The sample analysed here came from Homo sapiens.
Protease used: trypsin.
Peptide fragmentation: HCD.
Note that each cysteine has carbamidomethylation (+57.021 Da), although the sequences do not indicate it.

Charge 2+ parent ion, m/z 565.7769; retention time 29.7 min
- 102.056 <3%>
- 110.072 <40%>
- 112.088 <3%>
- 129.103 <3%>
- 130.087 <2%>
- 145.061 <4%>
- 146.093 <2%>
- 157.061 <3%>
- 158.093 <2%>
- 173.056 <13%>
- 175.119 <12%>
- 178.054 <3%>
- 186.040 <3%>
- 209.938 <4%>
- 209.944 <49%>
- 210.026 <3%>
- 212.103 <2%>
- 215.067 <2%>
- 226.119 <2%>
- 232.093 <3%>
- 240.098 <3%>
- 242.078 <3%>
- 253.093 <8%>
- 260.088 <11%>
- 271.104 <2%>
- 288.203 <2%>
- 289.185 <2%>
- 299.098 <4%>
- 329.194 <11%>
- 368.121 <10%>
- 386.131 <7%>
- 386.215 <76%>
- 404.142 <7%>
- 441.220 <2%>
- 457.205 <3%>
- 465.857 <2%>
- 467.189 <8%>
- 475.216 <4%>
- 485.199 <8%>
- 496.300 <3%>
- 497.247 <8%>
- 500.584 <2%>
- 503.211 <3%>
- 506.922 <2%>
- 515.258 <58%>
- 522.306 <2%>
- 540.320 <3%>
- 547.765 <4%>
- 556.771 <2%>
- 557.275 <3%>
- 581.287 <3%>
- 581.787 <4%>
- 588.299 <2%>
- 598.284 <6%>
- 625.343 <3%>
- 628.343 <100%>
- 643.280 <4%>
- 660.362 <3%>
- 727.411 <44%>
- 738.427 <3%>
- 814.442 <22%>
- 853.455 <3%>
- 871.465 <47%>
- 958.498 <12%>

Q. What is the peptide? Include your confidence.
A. GN[Deamidated]SGSVLEGPGR
Estimated probability: 99%

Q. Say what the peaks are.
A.
| m/z | ion |
|---|---|
| 628.343 | y6+ |
| 386.215 | y4+ |
| 515.258 | y5+ |
| 871.465 | y9+ |
| 727.411 | y7+ |
| 814.442 | y8+ |
| 173.056 | b2+ |
| 958.498 | y10+ |
| 175.119 | y1+ |
| 329.194 | y3+ |
| 260.088 | b3+ |
| 497.247 | y5-H2O+ |
| 485.199 | b6-H2O+ |
| 386.131 | b5-H2O+ |
| 404.142 | b5+ |
| 598.284 | b7-H2O+ |
| 145.061 | a2+ |
| 475.216 | a6+ |
| 299.098 | b4-H2O+ |
| 853.455 | y9-H2O+ |
| 557.275 | prec-H2O++ isotope |
| 242.078 | b3-H2O+ |
| 503.211 | b6+ |
| 102.056 | E immonium |
| 232.093 | a3+ |
| 112.088 | R-NH3 immonium |
| 556.771 | prec-H2O++ |
| 158.093 | y1-NH3+ |
| 212.103 | int GPG |

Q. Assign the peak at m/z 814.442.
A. m/z: 814.442 | Ion: y8+ | Description: the last 8 residues (SVLEGPGR), charge 1+

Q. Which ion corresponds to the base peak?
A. The signal at m/z 628.343 corresponds to y6+, namely the last 6 residues (LEGPGR), charge 1+.

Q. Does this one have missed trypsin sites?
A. It has none.